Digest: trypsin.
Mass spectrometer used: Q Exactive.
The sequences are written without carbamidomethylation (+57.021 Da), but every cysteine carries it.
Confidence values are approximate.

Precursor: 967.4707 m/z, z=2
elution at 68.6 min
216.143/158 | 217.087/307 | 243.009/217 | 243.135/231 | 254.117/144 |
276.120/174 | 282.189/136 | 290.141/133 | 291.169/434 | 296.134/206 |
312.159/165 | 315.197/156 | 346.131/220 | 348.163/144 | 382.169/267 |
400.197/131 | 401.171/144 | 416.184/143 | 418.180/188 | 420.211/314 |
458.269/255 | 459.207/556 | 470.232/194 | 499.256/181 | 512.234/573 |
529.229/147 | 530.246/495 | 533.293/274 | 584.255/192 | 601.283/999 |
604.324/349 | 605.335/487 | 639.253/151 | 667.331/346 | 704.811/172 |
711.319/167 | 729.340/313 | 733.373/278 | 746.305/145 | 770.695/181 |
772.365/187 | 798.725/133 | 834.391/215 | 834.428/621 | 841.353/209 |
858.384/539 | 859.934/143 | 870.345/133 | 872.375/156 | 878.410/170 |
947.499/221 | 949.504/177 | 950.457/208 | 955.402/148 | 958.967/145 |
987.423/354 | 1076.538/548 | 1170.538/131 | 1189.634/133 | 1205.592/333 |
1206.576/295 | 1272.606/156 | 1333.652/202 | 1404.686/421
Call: SELEAAQEELTEALESGK
Conf.: confident
Modifications: none
Molecular formula: C80H132N20O35
Calculated monoisotopic mass: 1932.9164 Da
Share of listed intensity explained: 55%
Bond coverage: 12 of 17
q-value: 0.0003
Order not fixed by the main ion series: S1-E4, S16-K18
Fragment matches:
m/z 243.135: int EL
m/z 291.169: y3
m/z 312.159: b3-H2O
m/z 420.211: y4
m/z 459.207: b4
m/z 512.234: b5-H2O
m/z 530.246: b5
m/z 533.293: y5
m/z 601.283: b6
m/z 604.324: y6
m/z 667.331: y12++
m/z 711.319: b7-H2O
m/z 729.340: b7
m/z 733.373: y7
m/z 834.428: y8
m/z 841.353: b8-NH3
m/z 858.384: b8
m/z 947.499: y9
m/z 958.967: precursor-NH3++
m/z 987.423: b9
m/z 1076.538: y10
m/z 1205.592: y11
m/z 1333.652: y12
m/z 1404.686: y13